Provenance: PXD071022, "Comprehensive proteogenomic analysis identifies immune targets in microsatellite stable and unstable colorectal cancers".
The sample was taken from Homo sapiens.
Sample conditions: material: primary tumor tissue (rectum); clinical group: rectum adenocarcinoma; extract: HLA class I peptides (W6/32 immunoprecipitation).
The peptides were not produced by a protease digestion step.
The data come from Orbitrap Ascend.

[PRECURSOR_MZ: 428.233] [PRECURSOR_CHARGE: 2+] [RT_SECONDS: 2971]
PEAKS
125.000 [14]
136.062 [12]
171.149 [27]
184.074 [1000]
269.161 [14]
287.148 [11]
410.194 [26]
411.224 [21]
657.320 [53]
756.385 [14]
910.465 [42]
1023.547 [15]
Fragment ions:
| m/z | ion |
|---|---|
| 657.320 | y6 |
| 171.149 | a2 |
| 269.161 | y2 |
| 756.385 | y7 |
Candidates, best first:
  VVDVSSHL - 0.90
Modifications: none; Chemical formula: C37H62N10O13; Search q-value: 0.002; Organism: Homo sapiens; Measured neutral mass: 854.451 Da